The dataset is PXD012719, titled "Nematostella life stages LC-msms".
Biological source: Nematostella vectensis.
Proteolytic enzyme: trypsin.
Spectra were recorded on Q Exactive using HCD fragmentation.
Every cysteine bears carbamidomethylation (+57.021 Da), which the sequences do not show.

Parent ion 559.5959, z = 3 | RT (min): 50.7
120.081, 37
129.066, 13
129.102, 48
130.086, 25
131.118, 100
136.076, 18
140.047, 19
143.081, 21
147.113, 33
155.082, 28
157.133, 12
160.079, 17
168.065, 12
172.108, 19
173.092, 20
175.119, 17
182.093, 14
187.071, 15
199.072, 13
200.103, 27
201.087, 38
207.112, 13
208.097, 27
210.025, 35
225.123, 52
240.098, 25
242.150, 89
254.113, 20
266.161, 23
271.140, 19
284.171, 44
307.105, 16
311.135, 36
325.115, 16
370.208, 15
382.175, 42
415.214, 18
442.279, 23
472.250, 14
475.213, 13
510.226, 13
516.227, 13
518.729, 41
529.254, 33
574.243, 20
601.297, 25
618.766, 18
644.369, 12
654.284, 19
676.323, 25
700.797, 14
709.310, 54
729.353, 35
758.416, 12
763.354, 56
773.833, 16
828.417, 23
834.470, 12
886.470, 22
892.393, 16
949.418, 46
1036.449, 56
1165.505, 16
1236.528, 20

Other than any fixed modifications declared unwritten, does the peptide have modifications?
No, none to report.

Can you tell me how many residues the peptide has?
15 residues.

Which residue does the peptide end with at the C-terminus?
It is lysine (K).

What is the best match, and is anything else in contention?
LQQAAESGESFNMHK (firm, 99%)

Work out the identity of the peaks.
120.081 immonium F; 129.102 y(1)-H2O+; 130.086 y(1)-NH3+; 143.081 int(AA); 147.113 y(1)+; 172.108 int(QA-CO); 173.092 int(AE-CO); 187.071 int(GE); 200.103 int(QA); 201.087 int(AE); 225.123 b(2)-NH3+; 242.150 b(2)+; 266.161 y(2)-H2O+; 271.140 int(QAA); 284.171 y(2)+; 370.208 b(3)+; 415.214 y(3)+; 475.213 y(8)++; 518.729 y(9)++; 529.254 y(4)+; 574.243 y(10)-H2O++; 618.766 y(11)++; 654.284 y(12)++; 676.323 y(5)+; 709.310 y(13)-H2O++; 763.354 y(6)+; 773.833 y(14)-NH3++; 892.393 y(7)+; 949.418 y(8)+; 1036.449 y(9)+; 1236.528 y(11)+